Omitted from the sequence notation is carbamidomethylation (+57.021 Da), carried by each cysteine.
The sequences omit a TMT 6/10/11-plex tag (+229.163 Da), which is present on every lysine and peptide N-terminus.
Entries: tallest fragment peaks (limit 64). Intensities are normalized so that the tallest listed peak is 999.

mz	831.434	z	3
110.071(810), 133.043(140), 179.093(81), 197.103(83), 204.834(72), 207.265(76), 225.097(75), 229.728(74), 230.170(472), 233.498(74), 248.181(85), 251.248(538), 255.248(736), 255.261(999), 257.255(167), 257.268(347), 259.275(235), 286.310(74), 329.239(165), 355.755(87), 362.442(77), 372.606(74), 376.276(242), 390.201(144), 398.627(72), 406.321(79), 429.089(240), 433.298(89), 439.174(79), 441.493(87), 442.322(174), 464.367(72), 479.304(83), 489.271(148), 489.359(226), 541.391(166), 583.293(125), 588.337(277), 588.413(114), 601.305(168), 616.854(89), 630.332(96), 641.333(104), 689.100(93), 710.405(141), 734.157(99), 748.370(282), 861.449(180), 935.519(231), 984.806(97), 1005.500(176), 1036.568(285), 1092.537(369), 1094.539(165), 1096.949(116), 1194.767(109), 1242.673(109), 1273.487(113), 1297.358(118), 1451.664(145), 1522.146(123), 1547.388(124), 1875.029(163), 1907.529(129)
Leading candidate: CVVCISGSHVQPMDGFLK
Confidence: very strong, 99%
Monoisotopic mass: 2491.2791 Da | Explained intensity: 32% | Bonds covered: 10 of 17 | From protein: Acyl-CoA thioesterase 19 (A0A3Q2GG48) | Order not shown by the fragments: S6-G7, H9-Q11, P12-F16
Labelled peaks: 376.276 y1 +K, 489.359 y2 +L, 1036.568 y7, 390.201 b1 +C, 489.271 b2 +V, 588.337 b3 +V, 748.370 b4 +C, 861.449 b5 +I, 1005.500 b7 +SG, 1092.537 b8 +S, 110.071 imm(H), 133.043 imm(C(cam)), 230.170 cleaved tag

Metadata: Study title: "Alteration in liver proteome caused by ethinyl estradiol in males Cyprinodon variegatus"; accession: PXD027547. Sample organism: Cyprinodon variegatus. The digesting enzyme was trypsin. Acquisition instrument: LTQ Orbitrap Elite.